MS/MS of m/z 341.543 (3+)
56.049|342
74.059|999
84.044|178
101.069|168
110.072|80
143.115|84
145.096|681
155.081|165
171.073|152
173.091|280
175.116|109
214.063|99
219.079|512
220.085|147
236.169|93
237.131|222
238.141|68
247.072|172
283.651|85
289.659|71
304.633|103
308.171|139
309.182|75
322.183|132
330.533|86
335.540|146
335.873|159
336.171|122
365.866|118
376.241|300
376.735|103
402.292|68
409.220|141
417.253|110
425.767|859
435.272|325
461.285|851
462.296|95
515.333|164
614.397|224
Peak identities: 74.06 -> a1; 110.07 -> imm(H); 145.10 -> a2; 155.08 -> b2-H2O; 173.09 -> b2; 175.12 -> y1; 308.17 -> AVH internal; 335.54 -> parent-H2O+++; 335.87 -> parent-H2O+++ isotope; 409.22 -> b4; 417.25 -> y7-NH3++; 425.77 -> y7++; 461.29 -> y8++; 515.33 -> y4; 614.40 -> y5
Leading candidate: TAVHVNLIR - very high
Elemental formula: C45H79N15O12 | Backbone bonds with an ion: 5 of 8 | Measured neutral mass: 1021.607 Da | Order not shown by the fragments: V3-H4, N6-I8

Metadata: The sample was taken from Morus alba. The sample: material: suspension culture cells; extract: total protein, phenol extraction, tryptic digest; time: 24 h. Proteins were subjected to digestion with trypsin. Spectra were acquired by CID fragmentation; the instrument was 6550 iFunnel Q-TOF LC/MS.